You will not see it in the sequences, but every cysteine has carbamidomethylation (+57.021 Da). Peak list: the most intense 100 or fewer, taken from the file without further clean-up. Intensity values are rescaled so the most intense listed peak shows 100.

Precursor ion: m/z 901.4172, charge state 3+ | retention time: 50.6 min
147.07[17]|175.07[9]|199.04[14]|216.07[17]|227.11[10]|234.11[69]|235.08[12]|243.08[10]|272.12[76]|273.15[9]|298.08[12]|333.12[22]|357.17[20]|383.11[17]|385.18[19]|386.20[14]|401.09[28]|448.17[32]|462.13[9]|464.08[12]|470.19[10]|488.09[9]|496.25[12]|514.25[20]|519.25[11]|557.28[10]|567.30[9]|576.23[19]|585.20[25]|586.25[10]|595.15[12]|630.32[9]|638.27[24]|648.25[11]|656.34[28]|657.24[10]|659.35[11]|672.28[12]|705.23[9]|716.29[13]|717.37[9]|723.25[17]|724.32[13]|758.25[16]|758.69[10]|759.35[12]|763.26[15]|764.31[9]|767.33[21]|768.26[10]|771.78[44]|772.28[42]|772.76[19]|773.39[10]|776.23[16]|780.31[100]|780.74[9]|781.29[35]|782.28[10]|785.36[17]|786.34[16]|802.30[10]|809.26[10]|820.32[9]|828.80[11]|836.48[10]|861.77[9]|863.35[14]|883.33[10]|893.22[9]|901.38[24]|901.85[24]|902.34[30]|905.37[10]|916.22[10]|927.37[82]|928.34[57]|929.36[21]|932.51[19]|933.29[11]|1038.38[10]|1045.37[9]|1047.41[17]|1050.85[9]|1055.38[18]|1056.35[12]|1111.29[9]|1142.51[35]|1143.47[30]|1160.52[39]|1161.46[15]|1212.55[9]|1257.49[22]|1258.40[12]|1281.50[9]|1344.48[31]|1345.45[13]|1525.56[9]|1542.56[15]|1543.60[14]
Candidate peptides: unidentified
Neutral mass: 2701.230 Da

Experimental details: Recorded for this sample: organism: marine plankton community; material: filtered near-surface seawater particles. The digesting enzyme was trypsin. These spectra were measured on Orbitrap Fusion. MS2 resolution: low (0.5 m/z tolerance).